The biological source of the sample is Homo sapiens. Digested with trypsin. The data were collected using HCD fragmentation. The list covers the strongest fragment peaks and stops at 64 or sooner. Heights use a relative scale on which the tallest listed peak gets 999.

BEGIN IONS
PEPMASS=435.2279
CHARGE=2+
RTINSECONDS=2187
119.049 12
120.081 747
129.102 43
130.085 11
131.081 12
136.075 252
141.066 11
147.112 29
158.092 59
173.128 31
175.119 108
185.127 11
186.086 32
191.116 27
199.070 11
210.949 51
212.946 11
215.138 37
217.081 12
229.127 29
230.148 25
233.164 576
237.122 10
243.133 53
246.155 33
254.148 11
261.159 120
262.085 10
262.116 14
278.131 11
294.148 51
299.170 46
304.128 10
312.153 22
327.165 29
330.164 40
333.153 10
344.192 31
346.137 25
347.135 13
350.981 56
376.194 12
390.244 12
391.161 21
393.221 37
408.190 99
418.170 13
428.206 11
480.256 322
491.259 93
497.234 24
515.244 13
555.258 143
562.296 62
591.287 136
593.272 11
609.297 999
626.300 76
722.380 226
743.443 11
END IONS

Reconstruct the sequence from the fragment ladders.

Since the precursor at m/z 435.2279 has charge 2+, its neutral mass is 868.441 Da.

y series, read from the C-terminus, beginning at water plus a proton (19.018):
y1 175.119: +156.101 = R
y2 246.155: +71.036 = A
y3 393.221: +147.066 = F
y4 480.256: +87.035 = S
y5 609.297: +129.041 = maybe E
y6 722.380: +113.083 = L/I
From the final y ion to the whole peptide (MH+): 147.07 = F

Partial sequence: FL[gap 129.041]SFAR. Mass does not tell L from I, so L stands for either.

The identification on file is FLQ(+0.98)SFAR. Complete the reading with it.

Q(+0.98) weighs 129.043, for the gap of 129.041.
Total: 868.444 Da calculated, 868.441 Da from the precursor.

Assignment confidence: 0.99
Annotated peaks:
120.081: F immonium
158.092: y1-NH3
175.119: y1
199.070: internal Q(+0.98)S-H2O
215.138: internal LQ(+0.98)-CO
217.081: internal Q(+0.98)S
229.127: y2-NH3
233.164: a2
243.133: internal LQ(+0.98)
246.155: y2
261.159: b2
312.153: internal LQ(+0.98)S-H2O
330.164: internal LQ(+0.98)S
376.194: y3-NH3
393.221: y3
480.256: y4
591.287: y5-H2O
609.297: y5
722.380: y6